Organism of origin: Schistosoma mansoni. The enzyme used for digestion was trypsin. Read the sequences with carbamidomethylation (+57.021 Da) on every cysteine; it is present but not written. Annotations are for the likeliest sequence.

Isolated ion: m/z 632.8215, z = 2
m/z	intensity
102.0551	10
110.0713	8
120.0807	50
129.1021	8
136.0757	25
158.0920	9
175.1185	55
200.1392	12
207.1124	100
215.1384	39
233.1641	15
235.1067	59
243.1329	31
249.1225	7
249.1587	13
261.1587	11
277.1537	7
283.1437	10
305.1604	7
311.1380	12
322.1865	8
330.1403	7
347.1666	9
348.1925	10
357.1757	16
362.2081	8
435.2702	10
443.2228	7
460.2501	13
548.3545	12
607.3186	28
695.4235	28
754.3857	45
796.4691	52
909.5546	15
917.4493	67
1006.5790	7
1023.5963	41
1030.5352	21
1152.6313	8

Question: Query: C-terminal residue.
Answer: Arginine, R.

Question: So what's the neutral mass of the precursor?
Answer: Applying (m/z − 1.00728) × 2 yields 1263.628 Da.

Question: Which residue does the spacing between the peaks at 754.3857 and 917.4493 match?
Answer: They sit 163.0636 apart, and that matches tyrosine (Y) (residue mass 163.0633).

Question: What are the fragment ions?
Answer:
* 207.1124 = a2
* 917.4493 = y7
* 235.1067 = b2
* 175.1185 = y1
* 120.0807 = Imm-F
* 754.3857 = y6
* 607.3186 = y5
* 136.0757 = Imm-Y
* 1030.5352 = y8
* 233.1641 = internal-FI-CO
* 460.2501 = y4
* 249.1587 = internal-IY-CO
* 311.1380 = internal-YF
* 261.1587 = internal-FI
* 283.1437 = internal-YF-CO
* 348.1925 = b3
* 158.0920 = y1-NH3
* 347.1666 = y3
* 277.1537 = internal-IY
* 443.2228 = y4-NH3
* 330.1403 = y3-NH3

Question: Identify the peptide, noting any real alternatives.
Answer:
  SFIYFFLGDR (99%)
Looks chimeric with: LENLTFLLFR, 2+, precursor 633.37. Ions: b2 243.1329, y2 322.1865, b3 357.1757, y3 435.2702, y4 548.3545, y5 695.4235, y6 796.4691, y7 909.5546, y8 1023.5963, y9 1152.6313